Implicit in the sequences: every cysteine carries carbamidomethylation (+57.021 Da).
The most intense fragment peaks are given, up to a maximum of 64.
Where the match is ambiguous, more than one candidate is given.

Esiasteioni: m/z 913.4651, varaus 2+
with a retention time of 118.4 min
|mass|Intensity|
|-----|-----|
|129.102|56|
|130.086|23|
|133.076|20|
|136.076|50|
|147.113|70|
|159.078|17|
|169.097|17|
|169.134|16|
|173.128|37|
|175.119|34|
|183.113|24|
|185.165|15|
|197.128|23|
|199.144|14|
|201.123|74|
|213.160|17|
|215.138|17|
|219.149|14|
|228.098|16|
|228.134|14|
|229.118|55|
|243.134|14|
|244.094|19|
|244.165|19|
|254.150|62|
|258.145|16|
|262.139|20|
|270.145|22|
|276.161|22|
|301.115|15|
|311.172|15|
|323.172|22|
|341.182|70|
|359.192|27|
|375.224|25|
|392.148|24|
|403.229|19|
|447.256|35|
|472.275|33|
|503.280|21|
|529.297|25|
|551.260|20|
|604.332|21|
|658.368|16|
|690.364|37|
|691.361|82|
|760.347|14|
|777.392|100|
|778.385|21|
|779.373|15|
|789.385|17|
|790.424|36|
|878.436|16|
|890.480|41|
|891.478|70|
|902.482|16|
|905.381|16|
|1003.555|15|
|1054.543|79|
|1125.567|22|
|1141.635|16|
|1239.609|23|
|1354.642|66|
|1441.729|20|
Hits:
* ASLSIDNAYTVSTQLDK, almost certain, 99%
Molecular formula: C78H128N20O30; Theoretical neutral mass: 1824.9105 Da; Intensity explained: 57%; Bond coverage: 14 of 16; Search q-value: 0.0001; Protein match: Cadherin-related hmr-1 (hmr-1, Q967F4); Organism: Caenorhabditis elegans; Order not shown by the fragments: A1-S2, L3-S4
Marked peaks: {"y1": 147.113, "y2": 262.139, "y3": 375.224, "y4": 503.280, "y5": 604.332, "y6": 691.361, "y7": 790.424, "y8": 891.478, "y9": 1054.543, "y10": 1125.567, "y11": 1239.609, "y12": 1354.642, "b2": 159.078, "b4": 359.192, "b5": 472.275, "y1-H2O": 129.102, "y1-NH3": 130.086, "b3-H2O": 254.150, "b4-H2O": 341.182, "a3": 244.165, "int SL-CO": 173.128, "int SL-H2O": 183.113, "int SL": 201.123, "int ID": 229.118, "int DNA": 301.115, "imm. Y": 136.076}

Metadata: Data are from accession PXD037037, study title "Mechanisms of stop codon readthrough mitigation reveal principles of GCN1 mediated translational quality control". Species listed for the study: Caenorhabditis elegans and Homo sapiens. Protein cleavage by trypsin. Instrument: Q Exactive HF (fragmentation by HCD).